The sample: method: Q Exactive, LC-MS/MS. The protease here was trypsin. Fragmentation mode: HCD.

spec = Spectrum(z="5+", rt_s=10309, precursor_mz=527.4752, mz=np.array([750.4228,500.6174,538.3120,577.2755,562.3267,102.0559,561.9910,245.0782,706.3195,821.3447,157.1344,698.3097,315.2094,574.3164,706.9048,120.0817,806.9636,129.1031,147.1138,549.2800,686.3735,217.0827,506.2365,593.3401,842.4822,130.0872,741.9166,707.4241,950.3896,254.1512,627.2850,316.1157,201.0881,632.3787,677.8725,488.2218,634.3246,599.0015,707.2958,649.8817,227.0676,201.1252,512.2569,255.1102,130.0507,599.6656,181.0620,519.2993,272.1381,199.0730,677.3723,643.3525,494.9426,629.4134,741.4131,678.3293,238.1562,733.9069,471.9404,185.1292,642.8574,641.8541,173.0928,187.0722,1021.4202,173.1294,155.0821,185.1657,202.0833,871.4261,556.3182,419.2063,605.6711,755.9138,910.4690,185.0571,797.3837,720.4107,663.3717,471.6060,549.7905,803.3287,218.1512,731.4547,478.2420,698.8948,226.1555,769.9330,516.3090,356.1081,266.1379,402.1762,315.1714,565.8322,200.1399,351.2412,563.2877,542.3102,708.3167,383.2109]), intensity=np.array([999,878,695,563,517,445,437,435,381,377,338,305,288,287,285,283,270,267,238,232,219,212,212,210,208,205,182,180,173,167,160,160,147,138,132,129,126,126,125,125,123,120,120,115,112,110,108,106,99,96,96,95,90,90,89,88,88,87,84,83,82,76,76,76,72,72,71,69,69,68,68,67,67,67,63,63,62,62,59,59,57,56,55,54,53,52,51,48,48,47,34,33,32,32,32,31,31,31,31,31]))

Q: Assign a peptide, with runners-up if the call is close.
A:
* DRFSAEDEALSNIAREAEARLAAK (almost certain)

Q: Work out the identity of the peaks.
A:
| m/z | ion |
|---|---|
| 750.4228 | y14²⁺ |
| 500.6174 | y14³⁺ |
| 538.3120 | y15³⁺ |
| 577.2755 | b5 |
| 562.3267 | y16³⁺ 13C |
| 102.0559 | immonium E |
| 561.9910 | y16³⁺ |
| 245.0782 | int ED |
| 706.3195 | b6 |
| 821.3447 | b7 |
| 157.1344 | int AL-CO |
| 315.2094 | y6²⁺ |
| 706.9048 | y13²⁺ |
| 120.0817 | immonium F |
| 806.9636 | y15²⁺ |
| 129.1031 | y1-H2O |
| 147.1138 | y1 |
| 549.2800 | a5 |
| 217.0827 | int ED-CO |
| 506.2365 | b4 |
| 593.3401 | y11²⁺ |
| 842.4822 | y16²⁺ |
| 130.0872 | y1-NH3 |
| 950.3896 | b8 |
| 316.1157 | int AED |
| 201.0881 | int AE |
| 649.8817 | y12²⁺ |
| 227.0676 | int ED-H2O |
| 201.1252 | y2-NH3 |
| 255.1102 | b2-NH3 |
| 272.1381 | b2 |
| 643.3525 | y18³⁺ |
| 629.4134 | y6 |
| 471.9404 | y13³⁺ 13C |
| 185.1292 | int AL |
| 173.0928 | int AE-CO |
| 1021.4202 | b9 |
| 202.0833 | int SN |
| 419.2063 | b3 |
| 471.6060 | y13³⁺ |
| 803.3287 | b7-H2O |
| 218.1512 | y2 |
| 478.2420 | a4 |
| 402.1762 | b3-NH3 |
| 200.1399 | y2-H2O |